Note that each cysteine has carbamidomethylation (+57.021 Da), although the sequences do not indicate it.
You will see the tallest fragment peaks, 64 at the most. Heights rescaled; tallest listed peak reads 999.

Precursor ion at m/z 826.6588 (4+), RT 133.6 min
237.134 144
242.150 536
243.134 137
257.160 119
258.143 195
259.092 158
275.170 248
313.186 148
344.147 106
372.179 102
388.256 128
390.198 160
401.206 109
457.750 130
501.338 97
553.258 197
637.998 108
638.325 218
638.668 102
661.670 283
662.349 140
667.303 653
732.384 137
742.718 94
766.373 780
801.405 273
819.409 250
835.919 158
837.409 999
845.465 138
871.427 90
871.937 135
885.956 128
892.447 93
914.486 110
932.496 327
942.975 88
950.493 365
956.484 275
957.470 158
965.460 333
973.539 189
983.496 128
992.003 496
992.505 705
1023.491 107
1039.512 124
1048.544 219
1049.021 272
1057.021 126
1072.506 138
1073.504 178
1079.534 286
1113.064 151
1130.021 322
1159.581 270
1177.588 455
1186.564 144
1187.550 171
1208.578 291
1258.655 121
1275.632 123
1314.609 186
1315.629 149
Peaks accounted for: 275.170 = y2 +QK | 388.256 = y3 +L | 501.338 = y4 +L | 845.465 = y7 +DQT | 973.539 = y9 +GA | 1159.581 = y11 +GE | 1258.655 = y12 +V | 965.460 = y18 2+ | 1072.506 = y20 2+ +DV | 1130.021 = y21 2+ +D | 1186.564 = y22 2+ +L | 237.134 = b2 +VH | 732.384 = b7 | 819.409 = b8 +S | 932.496 = b9 +I | 1275.632 = b12 +LDD | 638.325 = b12 2+ | 1023.491 = b19 2+ | 257.160 = y2-H2O | 258.143 = y2-NH3 | 801.405 = b8-H2O | 401.206 = b8-H2O 2+ | 914.486 = b9-H2O | 457.750 = b9-H2O 2+ | 344.147 = LDD internal
Peptide call: VHPPGIMSILDDVCATMHAVGEGADQTLLQK (99%)
Precursor error: -1.1 ppm
Share of listed intensity explained: 31%
Cleavages seen: 15 of 30
Measured neutral mass: 3302.606 Da

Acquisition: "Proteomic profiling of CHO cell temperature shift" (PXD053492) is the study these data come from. Sampled organism(s): Cricetulus griseus. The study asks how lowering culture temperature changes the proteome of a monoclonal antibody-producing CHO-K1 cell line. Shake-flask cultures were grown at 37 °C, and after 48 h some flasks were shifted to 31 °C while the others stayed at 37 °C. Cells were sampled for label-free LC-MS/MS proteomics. The sample: strain: CHO-K1 (monoclonal antibody producing); material: cells; medium: SFM-II; treatment: 37 °C (no shift). Peptides were produced with trypsin as the protease. Peptides were fragmented with HCD and the spectra were recorded on Orbitrap Eclipse.